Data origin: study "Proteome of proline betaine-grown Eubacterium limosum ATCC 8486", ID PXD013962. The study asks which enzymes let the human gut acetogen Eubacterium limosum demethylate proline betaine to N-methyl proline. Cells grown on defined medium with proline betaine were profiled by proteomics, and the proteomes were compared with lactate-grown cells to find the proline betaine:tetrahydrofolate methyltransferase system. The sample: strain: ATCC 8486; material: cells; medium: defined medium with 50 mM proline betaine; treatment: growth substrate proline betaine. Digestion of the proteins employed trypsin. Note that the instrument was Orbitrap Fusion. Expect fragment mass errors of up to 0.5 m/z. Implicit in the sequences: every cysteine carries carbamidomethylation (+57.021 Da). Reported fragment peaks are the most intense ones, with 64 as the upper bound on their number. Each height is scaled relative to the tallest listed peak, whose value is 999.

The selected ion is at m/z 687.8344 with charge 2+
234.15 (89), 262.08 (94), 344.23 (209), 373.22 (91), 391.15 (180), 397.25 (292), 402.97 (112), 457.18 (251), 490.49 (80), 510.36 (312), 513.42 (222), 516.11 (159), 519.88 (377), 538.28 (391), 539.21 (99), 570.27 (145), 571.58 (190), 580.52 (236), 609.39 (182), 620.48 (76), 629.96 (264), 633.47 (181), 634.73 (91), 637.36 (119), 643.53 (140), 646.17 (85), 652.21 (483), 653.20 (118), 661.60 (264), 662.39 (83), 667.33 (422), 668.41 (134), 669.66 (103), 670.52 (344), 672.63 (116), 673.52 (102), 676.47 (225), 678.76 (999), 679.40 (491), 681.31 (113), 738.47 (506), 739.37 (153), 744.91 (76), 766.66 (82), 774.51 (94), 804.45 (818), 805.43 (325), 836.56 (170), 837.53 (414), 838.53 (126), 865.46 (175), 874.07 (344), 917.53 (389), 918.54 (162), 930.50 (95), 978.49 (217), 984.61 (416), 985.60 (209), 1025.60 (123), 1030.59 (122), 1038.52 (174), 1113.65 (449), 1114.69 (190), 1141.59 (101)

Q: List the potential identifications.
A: CTEFVEVLYSK
Estimated confidence: 0.99

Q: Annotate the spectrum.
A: 234.15 -> a2+ or y2+, 262.08 -> b2+, 373.22 -> b3-H2O+, 391.15 -> b3+, 397.25 -> y3+, 510.36 -> y4+, 538.28 -> b4+, 539.21 -> b4+ M+1, 609.39 -> y5+, 620.48 -> b5-NH3+, 637.36 -> b5+, 678.76 -> p-H2O++, 738.47 -> y6+, 739.37 -> y6+ M+1, 837.53 -> y7+, 838.53 -> y7+ M+1, 865.46 -> b7+, 978.49 -> b8+, 984.61 -> y8+, 985.60 -> y8+ M+1, 1113.65 -> y9+, 1114.69 -> y9+ M+1, 1141.59 -> b9+

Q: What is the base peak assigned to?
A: The ion p-H2O++ gives the peak at m/z 678.76; it corresponds to the whole peptide after loss of water.

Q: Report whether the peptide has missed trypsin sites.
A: Missed cleavages: none.